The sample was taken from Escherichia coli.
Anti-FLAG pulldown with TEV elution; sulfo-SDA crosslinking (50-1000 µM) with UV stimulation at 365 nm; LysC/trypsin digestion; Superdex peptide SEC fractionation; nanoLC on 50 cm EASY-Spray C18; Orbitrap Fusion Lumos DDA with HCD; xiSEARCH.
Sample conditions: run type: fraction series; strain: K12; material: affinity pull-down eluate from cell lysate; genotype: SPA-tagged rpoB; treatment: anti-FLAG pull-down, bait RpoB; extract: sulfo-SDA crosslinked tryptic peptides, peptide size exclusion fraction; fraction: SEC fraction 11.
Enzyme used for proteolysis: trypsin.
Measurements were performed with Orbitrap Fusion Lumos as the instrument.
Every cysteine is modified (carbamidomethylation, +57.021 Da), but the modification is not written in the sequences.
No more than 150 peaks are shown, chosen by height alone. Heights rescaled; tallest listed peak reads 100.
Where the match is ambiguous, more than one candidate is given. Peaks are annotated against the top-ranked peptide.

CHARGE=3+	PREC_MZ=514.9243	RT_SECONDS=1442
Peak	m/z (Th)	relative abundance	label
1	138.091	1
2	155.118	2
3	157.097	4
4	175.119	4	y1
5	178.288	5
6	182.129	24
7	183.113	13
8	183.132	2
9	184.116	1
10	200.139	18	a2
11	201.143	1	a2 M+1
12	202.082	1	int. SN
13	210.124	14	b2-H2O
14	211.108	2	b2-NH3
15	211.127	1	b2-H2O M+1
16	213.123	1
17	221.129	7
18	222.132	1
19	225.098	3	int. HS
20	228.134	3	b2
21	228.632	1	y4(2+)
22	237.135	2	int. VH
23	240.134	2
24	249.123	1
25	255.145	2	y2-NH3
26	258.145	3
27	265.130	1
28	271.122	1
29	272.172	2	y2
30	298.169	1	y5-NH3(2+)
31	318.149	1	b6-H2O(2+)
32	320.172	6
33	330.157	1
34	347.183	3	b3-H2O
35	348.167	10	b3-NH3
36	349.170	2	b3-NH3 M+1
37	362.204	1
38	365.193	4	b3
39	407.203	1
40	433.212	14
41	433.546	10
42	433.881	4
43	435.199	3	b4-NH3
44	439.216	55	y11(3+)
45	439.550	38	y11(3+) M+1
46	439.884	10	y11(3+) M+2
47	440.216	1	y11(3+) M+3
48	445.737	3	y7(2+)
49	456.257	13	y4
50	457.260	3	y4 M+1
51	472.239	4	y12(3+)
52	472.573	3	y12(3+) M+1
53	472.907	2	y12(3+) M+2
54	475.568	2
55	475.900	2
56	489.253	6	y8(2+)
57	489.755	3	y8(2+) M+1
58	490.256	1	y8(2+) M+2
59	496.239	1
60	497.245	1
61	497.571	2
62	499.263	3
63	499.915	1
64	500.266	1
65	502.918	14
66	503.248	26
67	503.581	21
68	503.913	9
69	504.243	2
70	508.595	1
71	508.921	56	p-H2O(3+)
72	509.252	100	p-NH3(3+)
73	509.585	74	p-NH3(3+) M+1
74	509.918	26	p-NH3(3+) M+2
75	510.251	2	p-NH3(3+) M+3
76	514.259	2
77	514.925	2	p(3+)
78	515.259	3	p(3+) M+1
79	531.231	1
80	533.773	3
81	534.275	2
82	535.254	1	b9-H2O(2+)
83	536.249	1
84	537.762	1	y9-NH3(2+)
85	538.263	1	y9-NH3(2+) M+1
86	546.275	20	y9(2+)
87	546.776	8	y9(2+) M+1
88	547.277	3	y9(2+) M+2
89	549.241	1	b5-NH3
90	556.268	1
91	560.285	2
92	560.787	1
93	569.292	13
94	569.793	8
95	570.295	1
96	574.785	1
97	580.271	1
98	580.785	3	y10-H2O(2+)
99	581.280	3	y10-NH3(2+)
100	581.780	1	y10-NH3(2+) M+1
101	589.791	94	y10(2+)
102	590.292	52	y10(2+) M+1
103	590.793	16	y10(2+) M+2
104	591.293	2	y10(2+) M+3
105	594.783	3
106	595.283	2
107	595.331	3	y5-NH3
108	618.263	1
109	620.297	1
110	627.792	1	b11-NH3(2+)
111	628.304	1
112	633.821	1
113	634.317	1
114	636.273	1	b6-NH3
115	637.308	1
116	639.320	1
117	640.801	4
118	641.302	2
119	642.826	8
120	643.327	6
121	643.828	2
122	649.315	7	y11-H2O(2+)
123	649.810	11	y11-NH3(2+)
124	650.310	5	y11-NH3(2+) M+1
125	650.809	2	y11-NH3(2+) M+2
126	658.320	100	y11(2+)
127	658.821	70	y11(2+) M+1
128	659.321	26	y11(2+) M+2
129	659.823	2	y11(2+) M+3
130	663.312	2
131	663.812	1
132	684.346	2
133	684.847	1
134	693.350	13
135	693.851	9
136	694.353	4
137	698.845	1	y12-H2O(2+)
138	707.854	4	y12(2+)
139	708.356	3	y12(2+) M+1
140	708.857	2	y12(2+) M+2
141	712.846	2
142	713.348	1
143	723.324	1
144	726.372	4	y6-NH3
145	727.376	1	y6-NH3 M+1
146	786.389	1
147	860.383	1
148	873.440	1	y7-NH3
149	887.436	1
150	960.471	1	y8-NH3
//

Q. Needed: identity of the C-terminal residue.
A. R, arginine.

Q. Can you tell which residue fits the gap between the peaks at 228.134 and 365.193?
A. Spacing 137.059 -> histidine (H), residue mass 137.059.

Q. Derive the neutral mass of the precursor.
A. The m/z less the proton mass (1.00728), all multiplied by 3, is 1541.751 Da.

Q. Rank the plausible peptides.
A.
#1 QVHSNSFMRPSPR [99%]